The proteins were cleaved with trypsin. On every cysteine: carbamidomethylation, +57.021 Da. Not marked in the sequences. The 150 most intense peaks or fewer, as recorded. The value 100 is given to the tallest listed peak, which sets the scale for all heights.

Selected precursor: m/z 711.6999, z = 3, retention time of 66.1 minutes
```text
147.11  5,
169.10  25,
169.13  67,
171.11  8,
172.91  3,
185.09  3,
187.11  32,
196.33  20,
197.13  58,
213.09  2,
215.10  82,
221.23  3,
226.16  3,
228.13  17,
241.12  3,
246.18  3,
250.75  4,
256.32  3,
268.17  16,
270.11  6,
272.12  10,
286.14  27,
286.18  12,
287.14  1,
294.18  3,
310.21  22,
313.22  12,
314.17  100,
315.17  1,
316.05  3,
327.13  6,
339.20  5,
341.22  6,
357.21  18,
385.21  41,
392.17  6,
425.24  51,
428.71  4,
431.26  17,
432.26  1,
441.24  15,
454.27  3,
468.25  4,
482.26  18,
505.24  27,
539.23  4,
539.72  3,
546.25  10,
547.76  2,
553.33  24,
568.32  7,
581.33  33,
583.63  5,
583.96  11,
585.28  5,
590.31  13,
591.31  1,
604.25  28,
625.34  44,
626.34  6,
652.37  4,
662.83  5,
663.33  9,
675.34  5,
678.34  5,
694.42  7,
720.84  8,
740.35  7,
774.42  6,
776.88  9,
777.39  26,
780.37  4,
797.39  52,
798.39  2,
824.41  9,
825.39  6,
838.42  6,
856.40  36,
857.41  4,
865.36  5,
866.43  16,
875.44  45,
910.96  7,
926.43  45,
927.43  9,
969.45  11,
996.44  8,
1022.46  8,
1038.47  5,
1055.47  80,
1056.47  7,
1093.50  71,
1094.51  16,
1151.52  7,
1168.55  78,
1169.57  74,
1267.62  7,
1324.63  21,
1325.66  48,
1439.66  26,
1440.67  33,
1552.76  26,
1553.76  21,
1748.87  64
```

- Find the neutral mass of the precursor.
  Mass (neutral) 2132.078 Da, computed as (m/z − 1.00728) × 3.

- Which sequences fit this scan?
  VDVAPVLDGVLEEGDGHGQVK, confident, 99%

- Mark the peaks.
  y1 = 147.11; y2 = 246.18; y4 = 431.26; y5 = 568.32; y6 = 625.34; y7 = 740.35; y8 = 797.39; y9 = 926.43; y10 = 1055.47; y11 = 1168.55; y12 = 1267.62; y13 = 1324.63; y13++ = 662.83; y14 = 1439.66; y15 = 1552.76; y15++ = 776.88; y17 = 1748.87; b2 = 215.10; b3 = 314.17; b4 = 385.21; b5 = 482.26; b6 = 581.33; b7 = 694.42; y3-NH3 = 357.21; y8-NH3 = 780.37; y11-NH3 = 1151.52; y17-NH3++ = 866.43; a2 = 187.11; a3 = 286.18; a6 = 553.33; int AP = 169.10; int PV-CO = 169.13; int VA = 171.11; int PV = 197.13; int QV = 228.13; int VAP = 268.17; int DGV = 272.12; int DVA = 286.14; int PVL = 310.21; int PVLD = 425.24; int DVA 13C = 287.14; b3 13C = 315.17; y4 13C = 432.26; y6 13C = 626.34; y9 13C = 927.43; y10 13C = 1056.47; y11 13C = 1169.57; y14 13C = 1440.67; y15 13C = 1553.76

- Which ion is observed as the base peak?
  m/z 314.17: b3, the first 3 residues (VDV), charge 1+.

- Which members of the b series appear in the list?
  b2, b3, b4, b5, b6 and b7.

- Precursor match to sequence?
  With a calculated m/z of 711.6989, the error comes to +1.4 ppm.

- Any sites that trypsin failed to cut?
  Count: 0.